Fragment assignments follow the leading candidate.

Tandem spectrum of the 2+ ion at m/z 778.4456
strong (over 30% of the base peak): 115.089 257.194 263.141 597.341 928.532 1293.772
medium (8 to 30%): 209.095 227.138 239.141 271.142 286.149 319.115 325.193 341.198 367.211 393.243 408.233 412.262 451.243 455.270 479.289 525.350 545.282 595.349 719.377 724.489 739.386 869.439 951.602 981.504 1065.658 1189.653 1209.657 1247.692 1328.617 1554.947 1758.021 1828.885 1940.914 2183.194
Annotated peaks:
m/z 263.141: y2
m/z 412.262: b4
m/z 525.350: b5
m/z 724.489: b7
m/z 951.602: b10
m/z 1065.658: b11
m/z 1293.772: b13
m/z 271.142: int GVN
Peptide matches:
* INALIKAAGVNVEPF: 90%
Formula: C72H118N18O20
Share of listed intensity explained: 28%
Bond coverage: 6 of 14
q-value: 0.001
From protein: Large ribosomal subunit protein P1 (RPLP1, P05386)
Position in protein: 28-42
Organism: Homo sapiens
Measured neutral mass: 1554.877 Da
Residues the ladder does not order: I1-L4, K6-A7, A8-V10, V12-E13, P14-F15

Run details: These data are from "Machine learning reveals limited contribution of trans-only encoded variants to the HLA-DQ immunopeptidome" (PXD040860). Sample source (organism): Homo sapiens. Sample details: run type: fraction series; strain: IHW09043; material: HLA-homozygous B lymphoblastoid cells; medium: RPMI with 15% fetal bovine serum and sodium pyruvate; extract: HLA-DQ-bound peptides (SPVL3 antibody affinity eluate); fraction: RP-HPLC fraction 24. The peptides were analyzed without enzymatic digestion. Source instrument: TripleTOF 5600.